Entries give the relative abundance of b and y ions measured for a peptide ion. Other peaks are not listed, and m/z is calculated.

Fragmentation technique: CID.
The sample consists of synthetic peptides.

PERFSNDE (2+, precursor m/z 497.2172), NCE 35
(148.06,20) <y1>
(227.10,30) <b2>
(263.09,50) <y2>
(265.64,10) <b4++>
(309.16,20) <b5++>
(366.18,50) <b6++>
(377.13,20) <y3>
(383.20,100) <b3>
(384.17,30) <y6++>
(423.69,999) <b7++>
(448.69,40) <y7++>
(464.16,160) <y4>
(530.27,50) <b4>
(611.23,50) <y5>
(617.30,100) <b5>
(731.35,130) <b6>
(767.33,100) <y6>
(846.37,110) <b7>
(896.37,40) <y7>

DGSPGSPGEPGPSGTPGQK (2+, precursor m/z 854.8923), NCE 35
(357.14,20) <b4>
(429.25,110) <y4>
(501.19,90) <b6>
(587.31,20) <y6>
(604.80,70) <y13++>
(648.31,40) <y14++>
(725.35,999) <y16++>
(768.87,70) <y17++>
(771.40,30) <y8>
(784.31,280) <b9>
(797.38,40) <y18++>
(828.42,30) <y9>
(925.47,799) <y10>
(938.39,10) <b11>
(1054.52,20) <y11>
(1111.54,20) <y12>
(1208.59,470) <y13>
(1280.54,120) <b15>
(1295.62,20) <y14>
(1562.67,20) <b18>

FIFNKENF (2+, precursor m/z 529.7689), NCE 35
(166.09,40) <y1>
(261.16,280) <b2>
(280.13,30) <y2>
(390.21,30) <b6++>
(399.69,40) <y6++>
(408.23,40) <b3>
(409.17,20) <y3>
(447.23,140) <b7++>
(456.23,30) <y7++>
(522.27,80) <b4>
(537.27,20) <y4>
(650.37,20) <b5>
(651.31,100) <y5>
(779.41,60) <b6>
(798.38,999) <y6>
(893.45,100) <b7>
(911.46,20) <y7>

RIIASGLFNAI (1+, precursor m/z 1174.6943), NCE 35
(383.28,34) <b3>
(454.31,67) <b4>
(464.25,22) <y4>
(541.35,112) <b5>
(598.37,146) <b6>
(634.36,45) <y6>
(711.45,146) <b7>
(721.39,34) <y7>
(792.43,45) <y8>
(858.52,449) <b8>
(905.51,45) <y9>
(972.56,887) <b9>
(1018.59,34) <y10>
(1043.60,999) <b10>

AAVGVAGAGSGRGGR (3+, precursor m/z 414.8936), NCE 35
(143.08,70) <b2>
(223.14,20) <y4++>
(242.15,110) <b3>
(251.65,40) <y5++>
(295.16,40) <y6++>
(299.17,80) <b4>
(323.67,80) <y7++>
(359.19,60) <y8++>
(387.70,480) <y9++>
(398.24,230) <b5>
(423.22,909) <y10++>
(469.28,210) <b6>
(472.75,430) <y11++>
(477.76,10) <b12++>
(501.27,999) <y12++>
(502.28,519) <y5>
(526.30,20) <b7>
(550.80,749) <y13++>
(586.32,20) <y14++>
(597.34,20) <b8>
(654.36,10) <b9>

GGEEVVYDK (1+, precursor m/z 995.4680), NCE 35
(373.14,160) <b4>
(425.20,999) <y3>
(472.20,450) <b5>
(524.27,969) <y4>
(571.27,599) <b6>
(623.34,609) <y5>
(734.34,699) <b7>
(752.38,549) <y6>
(849.36,500) <b8>
(881.43,70) <y7>
(938.45,20) <y8>

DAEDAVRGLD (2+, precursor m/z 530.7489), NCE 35
(187.07,179) <b2>
(247.13,51) <y2>
(304.15,205) <y3>
(316.11,205) <b3>
(379.18,26) <b7++>
(407.69,205) <b8++>
(431.14,205) <b4>
(437.72,384) <y8++>
(460.25,922) <y4>
(464.23,999) <b9++>
(473.24,154) <y9++>
(502.18,589) <b5>
(559.32,640) <y5>
(601.25,640) <b6>
(630.36,359) <y6>
(745.38,666) <y7>
(757.35,743) <b7>
(814.37,435) <b8>
(874.43,282) <y8>
(927.45,512) <b9>

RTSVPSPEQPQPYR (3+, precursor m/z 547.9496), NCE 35
(175.12,10) <y1>
(271.16,10) <b5++>
(314.67,20) <b6++>
(330.68,719) <y5++>
(338.18,30) <y2>
(363.20,40) <b7++>
(394.71,130) <y6++>
(427.72,210) <b8++>
(435.24,290) <y3>
(444.26,350) <b4>
(491.75,619) <b9++>
(507.75,350) <y8++>
(540.28,50) <b10++>
(541.31,10) <b5>
(563.29,30) <y4>
(599.80,100) <y10++>
(604.31,240) <b11++>
(628.34,450) <b6>
(660.35,999) <y5>
(725.39,20) <b7>
(734.36,90) <b13++>
(788.40,130) <y6>
(854.44,100) <b8>
(917.45,30) <y7>
(982.50,230) <b9>
(1014.50,10) <y8>

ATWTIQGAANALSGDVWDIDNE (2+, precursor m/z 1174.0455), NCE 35
(359.17,20) <b3>
(377.13,90) <y3>
(460.22,40) <b4>
(490.21,80) <y4>
(573.30,90) <b5>
(605.24,230) <y5>
(701.36,120) <b6>
(758.38,60) <b7>
(791.32,450) <y6>
(829.42,160) <b8>
(890.39,190) <y7>
(900.46,220) <b9>
(1005.42,110) <y8>
(1014.50,220) <b10>
(1062.44,430) <y9>
(1085.54,529) <b11>
(1149.47,999) <y10>
(1198.62,539) <b12>
(1262.55,569) <y11>
(1285.65,370) <b13>
(1333.59,280) <y12>
(1342.68,70) <b14>
(1447.63,450) <y13>
(1457.70,220) <b15>
(1518.67,340) <y14>
(1556.77,410) <b16>
(1589.71,60) <y15>
(1646.73,300) <y16>
(1742.85,320) <b17>
(1774.79,270) <y17>
(1857.88,100) <b18>
(1887.87,60) <y18>
(1970.96,260) <b19>
(1988.92,40) <y19>